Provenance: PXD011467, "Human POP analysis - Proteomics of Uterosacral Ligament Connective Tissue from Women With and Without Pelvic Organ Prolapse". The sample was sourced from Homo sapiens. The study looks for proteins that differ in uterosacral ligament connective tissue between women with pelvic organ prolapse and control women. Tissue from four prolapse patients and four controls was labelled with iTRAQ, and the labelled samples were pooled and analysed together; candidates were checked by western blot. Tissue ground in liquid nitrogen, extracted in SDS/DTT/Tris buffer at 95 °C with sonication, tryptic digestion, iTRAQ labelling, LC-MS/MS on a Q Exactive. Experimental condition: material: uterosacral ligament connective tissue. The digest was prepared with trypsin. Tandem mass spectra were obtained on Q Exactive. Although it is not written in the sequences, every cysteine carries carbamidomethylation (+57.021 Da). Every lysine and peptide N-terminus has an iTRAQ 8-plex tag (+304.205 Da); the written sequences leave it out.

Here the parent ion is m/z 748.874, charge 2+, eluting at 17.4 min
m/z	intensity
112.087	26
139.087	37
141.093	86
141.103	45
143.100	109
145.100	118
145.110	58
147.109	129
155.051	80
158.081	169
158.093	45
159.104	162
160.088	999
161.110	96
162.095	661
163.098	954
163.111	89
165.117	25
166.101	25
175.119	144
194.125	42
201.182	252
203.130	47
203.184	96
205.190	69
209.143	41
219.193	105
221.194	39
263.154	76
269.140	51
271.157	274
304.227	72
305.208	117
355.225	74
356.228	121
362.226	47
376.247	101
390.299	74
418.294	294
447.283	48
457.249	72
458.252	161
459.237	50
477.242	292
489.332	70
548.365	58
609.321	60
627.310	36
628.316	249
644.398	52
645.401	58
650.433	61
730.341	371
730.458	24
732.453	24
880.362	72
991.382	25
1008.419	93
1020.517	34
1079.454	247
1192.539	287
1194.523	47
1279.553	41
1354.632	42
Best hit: LAQCQDQSSR
Confidence in the match: confident, 99%
Runners-up: none
Modified residues: only the fixed ones; Molecular formula: C52[13C]7H101N20[15N]O22S; Calculated monoisotopic mass: 1495.7356 Da; Matched intensity: 17%; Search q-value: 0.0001; Protein match: Olfactomedin-like protein 3 (OLFML3, Q9NRN5); Observed mass: 1495.733 Da; Stretches of unproven order: C4-D6, Q7-S9
Annotation:
112.087 R-NH3 immonium
158.093 y1-NH3
175.119 y1
390.299 a1
418.294 b1
459.237 y4-H2O
477.242 y4
489.332 b2
880.362 y7
991.382 y8-NH3
1008.419 y8
1020.517 b6
1079.454 y9